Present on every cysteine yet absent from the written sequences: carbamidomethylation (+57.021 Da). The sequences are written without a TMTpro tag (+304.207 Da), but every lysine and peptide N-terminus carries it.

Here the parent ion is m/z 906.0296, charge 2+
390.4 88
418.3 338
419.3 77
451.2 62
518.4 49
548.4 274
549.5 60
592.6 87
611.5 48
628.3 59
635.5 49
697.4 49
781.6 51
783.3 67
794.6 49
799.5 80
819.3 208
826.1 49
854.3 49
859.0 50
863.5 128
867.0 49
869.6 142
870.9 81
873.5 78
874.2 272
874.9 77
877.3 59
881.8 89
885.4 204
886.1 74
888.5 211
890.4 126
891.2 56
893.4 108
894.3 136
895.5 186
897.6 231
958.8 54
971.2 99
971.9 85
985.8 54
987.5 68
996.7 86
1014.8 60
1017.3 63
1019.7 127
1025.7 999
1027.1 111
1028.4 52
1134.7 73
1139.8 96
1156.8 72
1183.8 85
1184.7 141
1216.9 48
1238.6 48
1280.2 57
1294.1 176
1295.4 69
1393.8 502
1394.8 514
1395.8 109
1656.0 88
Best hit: IPLPTAMTSGSK (98%)
Elemental formula: C68[13C]14H141N15[15N]4O23S
Monoisotopic mass: 1810.0520 Da
Intensity explained: 25%
Bond coverage: 4 of 11
Stretches of unproven order: P2-L3, P4-S9, G10-S11
Ions assigned: a1 (390.4); b1 (418.3); b1 M+1 (419.3); y1 (451.2); y9++ (592.6); b3-NH3 (611.5); b3 (628.3); a6 (869.6); y9 (1183.8); b9 (1216.9); y11 (1393.8); y11 M+1 (1394.8)

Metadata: Sample: Homo sapiens. Digested with trypsin. MS/MS on Orbitrap Fusion, fragmentation by CID. Low-resolution MS/MS; allow 0.5 m/z on fragment masses.